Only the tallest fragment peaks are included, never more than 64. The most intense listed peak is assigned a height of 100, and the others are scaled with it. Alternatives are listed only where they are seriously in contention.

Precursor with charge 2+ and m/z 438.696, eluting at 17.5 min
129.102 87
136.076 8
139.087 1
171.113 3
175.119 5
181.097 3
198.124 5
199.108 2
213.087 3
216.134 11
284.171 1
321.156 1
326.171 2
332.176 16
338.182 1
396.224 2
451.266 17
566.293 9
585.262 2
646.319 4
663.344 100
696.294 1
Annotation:
284.171: y2
585.262: y5
129.102: y1-H2O
696.294: y6-NH3
136.076: imm. Y
Assignment: YQDADHK
Confidence: 0.60

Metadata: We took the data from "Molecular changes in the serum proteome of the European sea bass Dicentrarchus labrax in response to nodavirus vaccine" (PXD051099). The analysed material came from Dicentrarchus labrax. Experimental condition: material: blood serum. Protease used: trypsin. Tandem mass spectra were obtained on Orbitrap Exploris 480.